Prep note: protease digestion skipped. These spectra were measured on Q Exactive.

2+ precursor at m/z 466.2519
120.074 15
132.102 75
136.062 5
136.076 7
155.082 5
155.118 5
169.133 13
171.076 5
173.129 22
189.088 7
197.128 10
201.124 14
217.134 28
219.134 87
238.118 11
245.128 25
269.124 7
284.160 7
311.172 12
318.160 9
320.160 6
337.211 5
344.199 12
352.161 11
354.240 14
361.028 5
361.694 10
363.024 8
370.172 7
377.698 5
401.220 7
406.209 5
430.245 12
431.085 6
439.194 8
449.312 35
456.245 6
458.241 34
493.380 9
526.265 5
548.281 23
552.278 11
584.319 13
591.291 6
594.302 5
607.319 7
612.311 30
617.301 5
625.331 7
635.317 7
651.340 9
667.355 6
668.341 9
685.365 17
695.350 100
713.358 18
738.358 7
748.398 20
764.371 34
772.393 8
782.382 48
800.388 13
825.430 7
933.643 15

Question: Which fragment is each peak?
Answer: 132.10: y1 +L; 219.13: y2 +S; 245.13: b2 +FP; 344.20: b3 +V; 401.22: b4 +G; 458.24: b5 +G; 612.31: b7 +PG; 713.36: b8 +T; 800.39: b9 +S; 201.12: y2-H2O; 456.25: y5-H2O; 594.30: b7-H2O; 695.35: b8-H2O; 782.38: b9-H2O; 217.13: a2; 430.25: a5; 584.32: a7; 685.37: a8; 772.39: a9; 155.08: int GP; 169.13: int PV-CO; 171.08: int TS-H2O; 189.09: int TS; 197.13: int PV; 269.12: int GGPG; 311.17: int PVGG

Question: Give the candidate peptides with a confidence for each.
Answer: FPVGGPGTSL (0.95)

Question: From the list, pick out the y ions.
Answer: y1 and y2.

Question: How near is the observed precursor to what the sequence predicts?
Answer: The computed m/z is 466.2478; the error is therefore +8.8 ppm.